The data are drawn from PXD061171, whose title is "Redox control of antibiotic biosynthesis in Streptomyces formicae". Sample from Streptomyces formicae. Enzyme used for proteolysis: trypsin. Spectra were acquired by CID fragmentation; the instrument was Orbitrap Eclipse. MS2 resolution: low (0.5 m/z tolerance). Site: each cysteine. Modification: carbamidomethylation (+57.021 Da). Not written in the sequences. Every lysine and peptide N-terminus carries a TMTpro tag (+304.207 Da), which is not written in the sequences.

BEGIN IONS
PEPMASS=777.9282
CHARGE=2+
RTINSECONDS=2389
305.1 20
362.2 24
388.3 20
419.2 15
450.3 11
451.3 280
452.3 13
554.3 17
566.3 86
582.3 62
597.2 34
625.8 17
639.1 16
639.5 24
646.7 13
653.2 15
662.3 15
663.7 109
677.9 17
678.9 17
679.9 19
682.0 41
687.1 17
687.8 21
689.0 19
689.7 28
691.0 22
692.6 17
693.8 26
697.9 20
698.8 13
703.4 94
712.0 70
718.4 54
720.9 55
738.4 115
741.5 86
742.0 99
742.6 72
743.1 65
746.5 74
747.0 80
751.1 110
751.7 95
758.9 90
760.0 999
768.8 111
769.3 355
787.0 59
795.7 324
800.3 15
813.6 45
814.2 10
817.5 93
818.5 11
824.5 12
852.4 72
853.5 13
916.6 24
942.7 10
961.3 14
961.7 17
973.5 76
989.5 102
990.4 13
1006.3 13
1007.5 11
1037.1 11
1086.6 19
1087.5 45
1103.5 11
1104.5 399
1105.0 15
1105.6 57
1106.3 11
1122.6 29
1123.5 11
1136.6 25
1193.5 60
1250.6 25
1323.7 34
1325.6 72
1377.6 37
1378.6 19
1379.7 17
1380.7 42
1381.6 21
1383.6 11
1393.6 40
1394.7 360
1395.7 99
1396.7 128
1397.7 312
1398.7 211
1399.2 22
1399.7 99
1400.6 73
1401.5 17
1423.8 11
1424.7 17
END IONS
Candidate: GGYGVNHDK - firm, 99%
Mods: only the fixed ones | Elemental formula: C56[13C]14H109N15[15N]4O20 | Theoretical neutral mass: 1553.8447 Da | Mass error: -1.9 ppm | Intensity explained: 28% | Cleavages seen: 8 of 8 | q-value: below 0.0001 | Protein: N-acylneuraminate cytidylyltransferase (KY5_4997, A0A291QF02) | Taxon: Streptomyces formicae | Residues the ladder does not order: none
Assigned peaks: 451.3 (y1) | 566.3 (y2) | 703.4 (y3) | 817.5 (y4) | 916.6 (y5) | 973.5 (y6) | 1136.6 (y7) | 1193.5 (y8) | 362.2 (b1) | 582.3 (b3) | 738.4 (b5) | 852.4 (b6) | 989.5 (b7) | 1104.5 (b8) | 1087.5 (b8-NH3) | 769.3 (prec-H2O^2+) | 452.3 (y1 13C) | 818.5 (y4 13C) | 853.5 (b6 13C) | 990.4 (b7 13C)